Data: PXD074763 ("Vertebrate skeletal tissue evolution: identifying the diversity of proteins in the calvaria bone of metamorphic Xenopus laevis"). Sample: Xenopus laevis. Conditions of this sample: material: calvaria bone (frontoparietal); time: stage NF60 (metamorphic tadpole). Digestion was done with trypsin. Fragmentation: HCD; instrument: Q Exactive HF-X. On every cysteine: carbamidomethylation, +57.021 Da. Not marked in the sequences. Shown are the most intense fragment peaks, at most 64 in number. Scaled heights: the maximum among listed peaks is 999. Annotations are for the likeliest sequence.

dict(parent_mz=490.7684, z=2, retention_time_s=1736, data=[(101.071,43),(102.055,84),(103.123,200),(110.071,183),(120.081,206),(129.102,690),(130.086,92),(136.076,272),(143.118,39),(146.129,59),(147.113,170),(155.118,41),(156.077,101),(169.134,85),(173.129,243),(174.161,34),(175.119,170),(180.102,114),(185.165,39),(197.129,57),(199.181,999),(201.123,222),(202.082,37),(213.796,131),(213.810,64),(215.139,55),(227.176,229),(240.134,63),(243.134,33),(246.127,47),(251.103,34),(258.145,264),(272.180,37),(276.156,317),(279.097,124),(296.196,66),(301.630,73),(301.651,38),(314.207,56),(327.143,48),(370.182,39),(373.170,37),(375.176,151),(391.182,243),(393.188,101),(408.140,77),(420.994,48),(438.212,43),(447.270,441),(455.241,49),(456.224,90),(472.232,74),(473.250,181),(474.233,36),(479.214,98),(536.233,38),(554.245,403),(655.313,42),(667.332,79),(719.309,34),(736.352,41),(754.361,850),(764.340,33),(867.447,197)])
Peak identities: {"y1": 147.113, "y2": 276.156, "y3": 391.182, "y4": 554.245, "y5": 667.332, "y6": 754.361, "y7": 867.447, "b2": 227.176, "b3": 314.207, "y1-H2O": 129.102, "y1-NH3": 130.086, "y2-H2O": 258.145, "y3-H2O": 373.170, "y4-H2O": 536.233, "y6-H2O": 736.352, "b3-H2O": 296.196, "a2": 199.181, "int. LS-CO": 173.129, "int. LS": 201.123, "int. YD-CO": 251.103, "int. YD": 279.097, "int. YDE": 408.140, "int. SIYD": 479.214, "E immonium": 102.055, "Y immonium": 136.076}
Plausible peptides:
- LLSIYDEK, probability 99%
Modifications: none | Formula: C45H73N9O15 | Error: -0.4 ppm | Matched intensity: 64% | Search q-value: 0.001 | Precursor neutral mass: 979.522 Da | Specificity: one end was not made by the enzyme